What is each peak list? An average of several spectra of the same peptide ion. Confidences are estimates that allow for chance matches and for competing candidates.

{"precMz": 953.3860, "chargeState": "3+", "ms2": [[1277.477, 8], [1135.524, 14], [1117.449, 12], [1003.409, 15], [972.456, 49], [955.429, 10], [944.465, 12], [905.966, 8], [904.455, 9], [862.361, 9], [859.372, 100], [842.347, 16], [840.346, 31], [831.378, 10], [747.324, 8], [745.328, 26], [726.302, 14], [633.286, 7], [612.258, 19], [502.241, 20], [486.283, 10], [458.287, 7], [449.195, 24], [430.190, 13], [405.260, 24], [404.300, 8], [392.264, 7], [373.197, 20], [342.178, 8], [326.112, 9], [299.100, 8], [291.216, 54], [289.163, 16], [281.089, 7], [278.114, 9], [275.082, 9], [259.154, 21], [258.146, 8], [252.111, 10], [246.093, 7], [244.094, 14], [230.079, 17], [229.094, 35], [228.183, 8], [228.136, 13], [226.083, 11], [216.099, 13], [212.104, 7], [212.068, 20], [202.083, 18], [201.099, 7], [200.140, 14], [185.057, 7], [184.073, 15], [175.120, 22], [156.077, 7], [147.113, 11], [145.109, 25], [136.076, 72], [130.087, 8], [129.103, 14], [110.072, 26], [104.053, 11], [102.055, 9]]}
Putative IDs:
* [+144.1021]-NNEENNIYMNSNC[+57.0215]NYNNYC[+57.0215]NR (prob. 99%)
Monoisotopic mass: 2857.1361 Da | Share of listed intensity explained: 69%
Identified fragments:
y1 175.120
y2 289.163
y3 449.195
y4 612.258
y5 726.302
y6 840.346
y7 1003.409
y8 1117.449
y9 1277.477
b1 259.154
b2 373.197
b3 502.241
b5 745.328
b6 859.372
b7 972.456
b8 1135.524
b6-NH3 842.347
b7-NH3 955.429
a6 831.378
a7 944.465
internal NS-H2O 184.073
internal NI-CO 200.140
internal NN-CO 201.099
internal NS 202.083
internal NE-CO 216.099
internal NE-H2O 226.083
internal NI 228.136
internal NN 229.094
internal NE 244.094
internal MN 246.093
internal NC[+57.0215] 275.082
internal NY 278.114
internal NNI 342.178
imm(E) 102.055
imm(M) 104.053
imm(Y) 136.076
cleaved tag 145.109

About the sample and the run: Sampled organism(s): Plasmodium falciparum. Fragmentation type: HCD.